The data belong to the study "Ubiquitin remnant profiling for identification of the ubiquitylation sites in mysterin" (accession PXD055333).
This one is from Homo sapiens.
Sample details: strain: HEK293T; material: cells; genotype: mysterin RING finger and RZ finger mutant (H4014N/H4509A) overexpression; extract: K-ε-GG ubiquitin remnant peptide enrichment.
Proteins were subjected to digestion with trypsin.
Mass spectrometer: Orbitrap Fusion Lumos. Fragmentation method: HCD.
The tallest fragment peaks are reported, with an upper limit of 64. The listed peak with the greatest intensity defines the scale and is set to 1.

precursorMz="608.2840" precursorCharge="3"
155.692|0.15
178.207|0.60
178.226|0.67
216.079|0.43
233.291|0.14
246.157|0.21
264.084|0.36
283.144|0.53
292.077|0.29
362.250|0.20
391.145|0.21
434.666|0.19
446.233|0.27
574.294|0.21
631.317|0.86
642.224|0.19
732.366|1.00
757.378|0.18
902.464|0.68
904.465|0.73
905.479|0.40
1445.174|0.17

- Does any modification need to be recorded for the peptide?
  Yes. Present: carbamidomethylation on C1, carbamidomethylation on C4 and a diglycine remnant of ubiquitin on K6.

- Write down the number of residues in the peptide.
  15 amino acid residues.

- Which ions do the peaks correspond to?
  246.157: y2 | 264.084: a2 | 292.077: b2 | 391.145: b3 | 446.233: y4 | 574.294: y5 | 631.317: y6 | 732.366: y7 | 757.378: y13-H2O²⁺ | 902.464: y9

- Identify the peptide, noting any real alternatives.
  {"C[+57.0215]MVC[+57.0215]QK[+114.0429]GLTGQAEAR": 0.99}

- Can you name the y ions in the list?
  y2, y4, y5, y6, y7 and y9.